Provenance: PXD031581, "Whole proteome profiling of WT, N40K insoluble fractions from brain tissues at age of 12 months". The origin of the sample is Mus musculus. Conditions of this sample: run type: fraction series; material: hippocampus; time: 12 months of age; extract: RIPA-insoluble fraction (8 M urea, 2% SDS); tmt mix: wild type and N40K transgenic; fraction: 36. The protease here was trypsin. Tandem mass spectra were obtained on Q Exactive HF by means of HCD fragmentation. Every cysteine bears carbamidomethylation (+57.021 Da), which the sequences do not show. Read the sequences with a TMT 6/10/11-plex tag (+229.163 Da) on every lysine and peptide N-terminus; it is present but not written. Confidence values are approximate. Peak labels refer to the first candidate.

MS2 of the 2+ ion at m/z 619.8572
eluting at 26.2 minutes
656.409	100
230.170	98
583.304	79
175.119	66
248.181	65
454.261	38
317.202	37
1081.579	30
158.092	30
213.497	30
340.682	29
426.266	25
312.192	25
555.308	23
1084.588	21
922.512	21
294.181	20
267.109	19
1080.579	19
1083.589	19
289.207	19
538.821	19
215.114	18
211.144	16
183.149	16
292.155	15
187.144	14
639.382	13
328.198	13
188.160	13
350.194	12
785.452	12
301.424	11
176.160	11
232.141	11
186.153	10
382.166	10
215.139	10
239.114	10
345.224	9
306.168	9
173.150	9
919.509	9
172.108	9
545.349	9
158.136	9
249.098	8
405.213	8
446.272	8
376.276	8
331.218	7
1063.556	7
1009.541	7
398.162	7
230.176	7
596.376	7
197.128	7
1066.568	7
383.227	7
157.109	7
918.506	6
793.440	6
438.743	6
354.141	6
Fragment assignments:
* 157.109 = y1-H2O
* 158.092 = y1-NH3
* 175.119 = y1
* 183.149 = internal PL-CO
* 187.144 = internal LT-CO
* 197.128 = internal LT-H2O
* 211.144 = internal PL
* 215.114 = y2-NH3
* 215.139 = internal LT
* 230.170 = intact tag
* 232.141 = y2
* 239.114 = internal HE-CO
* 249.098 = internal HE-H2O
* 267.109 = internal HE
* 289.207 = a1
* 294.181 = internal PLT-H2O
* 312.192 = internal PLT
* 317.202 = b1
* 328.198 = y3-NH3
* 340.682 = b4 2+
* 345.224 = y3
* 426.266 = a2
* 438.743 = b6-H2O 2+
* 446.272 = y4
* 454.261 = b2
* 555.308 = a3
* 583.304 = b3
* 639.382 = y6-NH3
* 656.409 = y6
* 785.452 = y7
* 793.440 = b5
* 922.512 = y8
Best hit: SHEPLTLGR
Est. probability: 99%
PTMs: only the fixed ones | Molecular formula: C51[13C]4H92N15[15N]O16 | Calculated mass: 1237.6982 Da | From protein: Basement membrane-specific heparan sulfate proteoglycan core protein (Hspg2, E9PZ16) | Taxon: Mus musculus | Observed mass: 1237.700 Da | Stretches of unproven order: none